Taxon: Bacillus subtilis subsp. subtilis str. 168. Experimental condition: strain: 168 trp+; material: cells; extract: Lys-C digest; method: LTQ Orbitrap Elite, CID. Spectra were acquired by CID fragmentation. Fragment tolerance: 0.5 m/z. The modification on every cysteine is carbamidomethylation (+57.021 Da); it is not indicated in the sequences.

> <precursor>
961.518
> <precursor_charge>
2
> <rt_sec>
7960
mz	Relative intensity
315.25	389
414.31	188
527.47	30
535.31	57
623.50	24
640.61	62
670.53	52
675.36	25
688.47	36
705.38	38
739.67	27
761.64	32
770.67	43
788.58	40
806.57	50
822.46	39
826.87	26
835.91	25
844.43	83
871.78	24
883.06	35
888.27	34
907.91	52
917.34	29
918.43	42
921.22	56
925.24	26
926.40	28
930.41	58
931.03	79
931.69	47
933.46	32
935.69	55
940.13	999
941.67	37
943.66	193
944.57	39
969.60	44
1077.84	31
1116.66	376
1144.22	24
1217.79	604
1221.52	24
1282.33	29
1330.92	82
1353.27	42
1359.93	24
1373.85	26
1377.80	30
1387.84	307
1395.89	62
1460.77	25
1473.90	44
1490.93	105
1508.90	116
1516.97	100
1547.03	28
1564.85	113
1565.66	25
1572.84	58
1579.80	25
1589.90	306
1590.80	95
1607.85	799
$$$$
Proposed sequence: FSK[Carbamyl]EGLTFDDVLLVPAK
Certainty: 85%
Other candidates: [Carbamyl]-FSKEGLTFDDVLLVPAK (5%)
The site of the modification is ambiguous.
PTMs: carbamylation on K3
Elemental formula: C89H140N20O27
Backbone bonds with an ion: 11 of 16
Protein: Inosine-5'-monophosphate dehydrogenase (guaB, P21879)
Location: 6-22
Species: Bacillus subtilis
Precursor neutral mass: 1921.021 Da
Order not fixed by the main ion series: F1-K3, P15-K17
What each peak is (first sequence):
- 1607.85: b14
- 1217.79: y11
- 315.25: y3
- 1116.66: y10
- 1387.84: y13
- 1589.90: b14-H2O
- 414.31: y4
- 1508.90: b13
- 1490.93: b13-H2O
- 1516.97: y14
- 1590.80: b14-H2O M+1
- 1330.92: y12
- 1395.89: b12
- 640.61: y6
- 535.31: b4
- 935.69: b8-H2O
- 806.57: b7
- 969.60: y9
- 788.58: b7-H2O
- 705.38: b6
- 688.47: b6-NH3
- 1377.80: b12-H2O
- 527.47: y5
- 739.67: y7
- 623.50: y6-NH3